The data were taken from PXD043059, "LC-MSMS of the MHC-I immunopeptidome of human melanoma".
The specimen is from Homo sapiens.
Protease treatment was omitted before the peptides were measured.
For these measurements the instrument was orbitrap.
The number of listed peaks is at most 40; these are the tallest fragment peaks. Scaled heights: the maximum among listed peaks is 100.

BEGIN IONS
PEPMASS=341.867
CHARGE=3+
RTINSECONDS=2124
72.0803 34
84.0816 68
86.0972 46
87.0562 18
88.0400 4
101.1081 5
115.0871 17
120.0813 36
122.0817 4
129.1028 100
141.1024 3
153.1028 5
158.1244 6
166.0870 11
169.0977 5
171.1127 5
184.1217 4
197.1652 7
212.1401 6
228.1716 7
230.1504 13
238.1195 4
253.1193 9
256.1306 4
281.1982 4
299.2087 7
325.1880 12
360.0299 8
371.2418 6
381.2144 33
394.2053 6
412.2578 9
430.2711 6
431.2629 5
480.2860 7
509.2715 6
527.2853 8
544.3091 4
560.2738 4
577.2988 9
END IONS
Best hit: KTLSNVKSF [high]
Calculated mass: 1022.5760 Da
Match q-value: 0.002
Neutral mass: 1022.579 Da
Peak identities: imm V at 72.0803, imm K-NH3 at 84.0816, imm L/I at 86.0972, imm N at 87.0562, a1 at 101.1081, imm F at 120.0813, y1 at 166.0870, b2-H2O at 212.1401, int(VK) at 228.1716, b2 at 230.1504, y2 at 253.1193, y3 at 381.2144, b4-H2O at 412.2578, b4 at 430.2711, y4 at 480.2860, b5-NH3 at 527.2853, b5 at 544.3091, y5-NH3 at 577.2988